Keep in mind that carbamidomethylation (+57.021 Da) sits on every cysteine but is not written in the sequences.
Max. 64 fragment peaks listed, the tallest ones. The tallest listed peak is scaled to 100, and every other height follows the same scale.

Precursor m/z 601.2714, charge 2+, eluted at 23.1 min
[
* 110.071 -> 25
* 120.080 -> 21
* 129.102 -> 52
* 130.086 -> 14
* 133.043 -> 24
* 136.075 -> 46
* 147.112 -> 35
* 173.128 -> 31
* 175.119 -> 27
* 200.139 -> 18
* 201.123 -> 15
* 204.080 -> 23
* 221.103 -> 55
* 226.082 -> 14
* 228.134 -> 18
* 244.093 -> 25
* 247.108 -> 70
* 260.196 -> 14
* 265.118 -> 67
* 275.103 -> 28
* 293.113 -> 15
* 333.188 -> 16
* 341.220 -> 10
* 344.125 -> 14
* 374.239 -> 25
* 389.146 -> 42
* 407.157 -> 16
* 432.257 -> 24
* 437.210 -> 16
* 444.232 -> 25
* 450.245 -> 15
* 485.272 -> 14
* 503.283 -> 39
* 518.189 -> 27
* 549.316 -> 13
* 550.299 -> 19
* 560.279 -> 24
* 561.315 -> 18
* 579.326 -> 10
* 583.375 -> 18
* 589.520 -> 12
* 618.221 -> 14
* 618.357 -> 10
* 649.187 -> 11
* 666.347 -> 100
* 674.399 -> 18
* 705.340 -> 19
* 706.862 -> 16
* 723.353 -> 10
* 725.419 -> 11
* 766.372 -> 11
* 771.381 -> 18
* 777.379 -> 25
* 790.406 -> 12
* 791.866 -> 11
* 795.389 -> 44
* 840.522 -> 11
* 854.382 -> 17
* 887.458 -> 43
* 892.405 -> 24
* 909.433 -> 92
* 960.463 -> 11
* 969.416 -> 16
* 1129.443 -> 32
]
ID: EYNEYENIK
Posterior probability: 99%
Not ruled out: none
Mods: none | Chemical formula: C53H76N12O20 | Precursor error: -1.4 ppm | Intensity explained: 49% | Bond coverage: 7 of 8 | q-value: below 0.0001 | Protein match: Zinc finger protein Aiolos (IKZF3, Q9UKT9)
What each peak is:
666.347	y5
909.433	y7
265.118	a2
129.102	y1-H2O
136.075	immonium Y
795.389	y6
389.146	b3-H2O
503.283	y4
147.112	y1
275.103	b2-H2O
518.189	b4-H2O
777.379	y6-H2O
374.239	y3
244.093	int NE
892.405	y7-NH3
200.139	int NI-CO
228.134	int NI
407.157	b3
293.113	b2
485.272	y4-H2O
130.086	y1-NH3
226.082	int NE-H2O
260.196	y2

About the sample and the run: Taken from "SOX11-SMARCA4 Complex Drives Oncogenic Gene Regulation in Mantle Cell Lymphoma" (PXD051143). The sample was taken from Homo sapiens. Recorded for this sample: strain: JVM2; material: nuclear protein extract; genotype: BioID2-SOX11 fusion; treatment: doxycycline 0.1 ug/mL and biotin 50 uM; time: 24 h; extract: streptavidin pull-down of biotinylated proteins. The enzyme used for digestion was trypsin. Peptides were fragmented with HCD and the spectra were recorded on Orbitrap Fusion Lumos.